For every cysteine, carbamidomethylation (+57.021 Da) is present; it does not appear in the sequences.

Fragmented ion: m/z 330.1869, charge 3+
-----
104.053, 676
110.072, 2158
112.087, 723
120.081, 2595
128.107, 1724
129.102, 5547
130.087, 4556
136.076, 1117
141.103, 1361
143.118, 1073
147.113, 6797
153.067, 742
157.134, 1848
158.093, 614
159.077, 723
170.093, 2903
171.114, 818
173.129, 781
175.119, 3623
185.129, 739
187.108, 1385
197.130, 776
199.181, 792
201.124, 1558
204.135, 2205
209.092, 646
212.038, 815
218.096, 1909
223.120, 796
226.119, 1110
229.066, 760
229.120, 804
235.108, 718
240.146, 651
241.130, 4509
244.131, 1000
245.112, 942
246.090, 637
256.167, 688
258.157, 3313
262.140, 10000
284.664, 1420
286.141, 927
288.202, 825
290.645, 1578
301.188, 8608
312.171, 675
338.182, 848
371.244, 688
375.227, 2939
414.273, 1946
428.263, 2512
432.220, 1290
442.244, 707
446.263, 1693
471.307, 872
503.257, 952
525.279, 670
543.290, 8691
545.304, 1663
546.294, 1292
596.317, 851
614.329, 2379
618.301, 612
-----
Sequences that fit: {"TRLGDAIDK": "99%"}
Theoretical neutral mass: 987.5349 Da
Precursor mass error: +4.0 ppm
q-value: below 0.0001
Organism: Bombyx mori
Annotation: 147.113 [y1 +K], 262.140 [y2 +D], 375.227 [y3 +I], 446.263 [y4 +A], 258.157 [b2 +TR], 371.244 [b3 +L], 428.263 [b4 +G], 543.290 [b5 +D], 614.329 [b6 +A], 129.102 [y1-H2O], 130.087 [y1-NH3], 244.131 [y2-H2O], 245.112 [y2-NH3], 240.146 [b2-H2O], 241.130 [b2-NH3], 525.279 [b5-H2O], 596.317 [b6-H2O], 143.118 [int. LG-CO], 157.134 [int. AI-CO], 171.114 [int. LG], 185.129 [int. AI], 201.124 [int. ID-CO], 229.120 [int. ID], 286.141 [int. LGD], 442.244 [int. RLGD], 112.087 [imm. R-NH3]

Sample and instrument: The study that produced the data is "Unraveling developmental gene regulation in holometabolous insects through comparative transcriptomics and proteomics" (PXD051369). The origin of the sample is Bombyx mori. Conditions of this sample: material: whole animal; time: pupa, day 3 post-pupation; stage: pupa. The proteins underwent trypsin digestion. The fragmentation method was HCD, and the measurements were made on Orbitrap Exploris 480.